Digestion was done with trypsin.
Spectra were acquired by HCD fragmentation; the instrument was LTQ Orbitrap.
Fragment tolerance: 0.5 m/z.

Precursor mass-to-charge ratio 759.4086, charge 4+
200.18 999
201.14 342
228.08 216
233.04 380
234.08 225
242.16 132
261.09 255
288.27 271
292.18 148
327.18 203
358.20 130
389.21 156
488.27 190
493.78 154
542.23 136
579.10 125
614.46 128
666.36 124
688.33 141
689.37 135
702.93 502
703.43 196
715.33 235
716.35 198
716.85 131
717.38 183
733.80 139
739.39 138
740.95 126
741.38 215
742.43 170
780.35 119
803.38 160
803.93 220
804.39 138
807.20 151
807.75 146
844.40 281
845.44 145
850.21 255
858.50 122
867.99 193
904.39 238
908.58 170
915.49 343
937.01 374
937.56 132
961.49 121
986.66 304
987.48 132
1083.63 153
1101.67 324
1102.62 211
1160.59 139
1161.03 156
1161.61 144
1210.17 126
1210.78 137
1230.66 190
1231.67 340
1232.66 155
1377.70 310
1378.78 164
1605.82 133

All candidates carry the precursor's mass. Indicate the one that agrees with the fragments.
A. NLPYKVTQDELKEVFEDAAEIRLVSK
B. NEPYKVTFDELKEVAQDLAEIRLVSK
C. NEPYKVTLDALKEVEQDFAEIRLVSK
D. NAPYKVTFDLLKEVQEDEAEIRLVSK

A, namely NLPYKVTQDELKEVFEDAAEIRLVSK. How many b and y ions match? 24 for A, 9 for B, 9 for C and 7 for D.

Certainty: almost certain
Peaks accounted for: 200.18 -> a(2), 915.49 -> y(8), 1101.67 -> y(10), 1377.70 -> y(12), 986.66 -> y(9), 844.40 -> y(7), 904.39 -> y(23)^3, 715.33 -> b(6) or y(6), 234.08 -> y(2), 228.08 -> b(2), 1102.62 -> y(10) iso1, 1230.66 -> y(11), 488.27 -> b(4), 1378.78 -> y(12) iso1, 803.38 -> y(14)^2, 1161.03 -> y(20)^2 or b(20)^2, 493.78 -> y(9)^2, 1083.63 -> y(10)-H2O, 807.20 -> y(21)^3, 845.44 -> y(7) iso1, 739.39 -> y(13)^2, 1605.82 -> y(14), 987.48 -> y(9) iso1, 358.20 -> b(6)^2 or y(6)^2, 1210.17 -> y(21)^2, 780.35 -> b(13)^2